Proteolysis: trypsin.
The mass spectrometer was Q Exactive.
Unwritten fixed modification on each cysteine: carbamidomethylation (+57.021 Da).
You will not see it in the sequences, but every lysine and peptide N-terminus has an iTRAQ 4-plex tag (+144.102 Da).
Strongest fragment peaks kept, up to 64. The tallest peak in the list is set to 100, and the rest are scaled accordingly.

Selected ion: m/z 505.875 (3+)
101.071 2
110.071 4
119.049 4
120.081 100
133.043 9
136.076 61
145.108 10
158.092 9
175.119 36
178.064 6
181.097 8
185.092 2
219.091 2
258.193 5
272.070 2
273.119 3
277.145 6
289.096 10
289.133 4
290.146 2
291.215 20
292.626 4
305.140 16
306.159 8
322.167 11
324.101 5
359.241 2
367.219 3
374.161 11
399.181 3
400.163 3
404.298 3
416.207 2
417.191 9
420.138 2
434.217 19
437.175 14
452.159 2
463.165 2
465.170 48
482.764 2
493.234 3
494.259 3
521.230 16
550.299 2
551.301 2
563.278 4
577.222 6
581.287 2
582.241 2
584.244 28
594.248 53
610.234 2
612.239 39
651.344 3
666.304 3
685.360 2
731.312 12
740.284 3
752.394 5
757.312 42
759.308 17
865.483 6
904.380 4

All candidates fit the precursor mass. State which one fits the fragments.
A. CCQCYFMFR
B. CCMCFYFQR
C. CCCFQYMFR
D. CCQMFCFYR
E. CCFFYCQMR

Choose E, CCFFYCQMR.

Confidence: confident
Interpreted peaks: 175.119: y1, 306.159: y2, 434.217: y3, 594.248: y4, 757.312: y5, 904.380: y6, 305.140: b1, 465.170: b2, 612.239: b3, 759.308: b4, 158.092: y1-NH3, 289.133: y2-NH3, 416.207: y3-H2O, 417.191: y3-NH3, 577.222: y4-NH3, 740.284: y5-NH3, 277.145: a1, 437.175: a2, 584.244: a3, 731.312: a4, 289.096: int. CQ, 324.101: int. YC, 420.138: int. CQM, 452.159: int. YCQ, 101.071: imm(Q), 120.081: imm(F), 133.043: imm(C(cam)), 136.076: imm(Y), 145.108: cleaved tag